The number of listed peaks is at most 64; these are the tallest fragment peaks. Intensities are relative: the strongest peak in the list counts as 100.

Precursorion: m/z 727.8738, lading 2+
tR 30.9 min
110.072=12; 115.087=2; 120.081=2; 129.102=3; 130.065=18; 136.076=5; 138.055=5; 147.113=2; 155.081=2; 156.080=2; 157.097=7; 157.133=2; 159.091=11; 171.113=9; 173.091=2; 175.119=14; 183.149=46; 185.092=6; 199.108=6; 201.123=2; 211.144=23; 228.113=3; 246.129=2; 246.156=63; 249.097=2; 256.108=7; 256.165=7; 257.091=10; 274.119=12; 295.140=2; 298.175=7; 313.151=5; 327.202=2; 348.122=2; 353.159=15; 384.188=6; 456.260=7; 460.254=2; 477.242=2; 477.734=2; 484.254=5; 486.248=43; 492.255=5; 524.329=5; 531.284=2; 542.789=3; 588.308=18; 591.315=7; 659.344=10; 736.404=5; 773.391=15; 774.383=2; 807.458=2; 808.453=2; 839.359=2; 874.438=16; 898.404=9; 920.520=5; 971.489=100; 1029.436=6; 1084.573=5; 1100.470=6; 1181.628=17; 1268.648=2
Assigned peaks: y1 175.119; y2 246.156; y4 460.254; y5 531.284; y6 588.308; y7 659.344; y8 773.391; y9 874.438; y10 971.489; y10 2+ 486.248; y11 1084.573; y11 2+ 542.789; y12 1181.628; y12 2+ 591.315; y13 1268.648; b2 274.119; b4 484.254; y10-H2O 2+ 477.242; y10-NH3 2+ 477.734; b2-H2O 256.108; b3-H2O 353.159; a4 456.260; internal-SP-CO 157.097; internal-AV 171.113; internal-PL-CO 183.149; internal-SP 185.092; internal-PT 199.108; internal-PL 211.144; internal-PTN-H2O 295.140; internal-SPL 298.175; internal-PTN 313.151; internal-PTNA 384.188; immonium W 159.091
Top candidate: WSPLPTNAGAVDAR 99%
Formula: C64H99N19O20
Calculated monoisotopic mass: 1453.7314 Da
Precursor mass error: +1.1 ppm
Matched intensity: 78%
Cleavages seen: 12 of 13
Stretches of unproven order: V11-D12

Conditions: The enzyme used for digestion was trypsin. Data acquired on Q Exactive.